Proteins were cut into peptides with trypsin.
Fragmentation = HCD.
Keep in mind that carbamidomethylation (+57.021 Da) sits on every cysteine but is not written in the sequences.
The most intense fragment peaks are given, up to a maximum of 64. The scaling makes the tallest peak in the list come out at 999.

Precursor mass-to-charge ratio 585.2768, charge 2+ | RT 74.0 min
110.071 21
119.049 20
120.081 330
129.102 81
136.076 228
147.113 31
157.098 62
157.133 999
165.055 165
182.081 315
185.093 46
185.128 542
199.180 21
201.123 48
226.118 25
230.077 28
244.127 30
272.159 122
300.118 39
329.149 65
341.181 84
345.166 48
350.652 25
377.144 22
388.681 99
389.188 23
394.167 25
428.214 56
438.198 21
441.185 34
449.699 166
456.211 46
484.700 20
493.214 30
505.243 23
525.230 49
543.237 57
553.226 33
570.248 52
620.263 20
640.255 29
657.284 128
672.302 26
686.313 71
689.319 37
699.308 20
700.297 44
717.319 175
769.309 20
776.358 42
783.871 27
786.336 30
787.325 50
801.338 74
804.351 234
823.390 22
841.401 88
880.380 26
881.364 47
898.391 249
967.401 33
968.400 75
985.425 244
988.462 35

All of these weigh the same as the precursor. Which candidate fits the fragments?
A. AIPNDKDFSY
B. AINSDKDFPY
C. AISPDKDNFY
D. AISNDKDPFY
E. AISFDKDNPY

Answer: C

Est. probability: 0.99
Assignments: 157.133 = a2 | 185.128 = b2 | 120.081 = imm(F) | 182.081 = y1 | 898.391 = y7 | 985.425 = y8 | 136.076 = imm(Y) | 717.319 = internal PDKDNF | 449.699 = y7^2 | 272.159 = b3 | 841.401 = b8 | 341.181 = internal PDK | 968.400 = y8-NH3 | 801.338 = y6 | 686.313 = y5 | 329.149 = y2 | 157.098 = internal SP-CO | 428.214 = internal SPDK | 570.248 = internal PDKDN | 201.123 = internal IS | 881.364 = y7-NH3 | 185.093 = internal SP | 456.211 = internal PDKD | 300.118 = internal SPD | 988.462 = b9 | 441.185 = y7-NH3^2 | 493.214 = y8^2 | 244.127 = internal DK | 230.077 = internal DN | 880.380 = y7-H2O | 505.243 = internal KDNF | 377.144 = internal DNF | 823.390 = b8-H2O | 484.700 = y8-NH3^2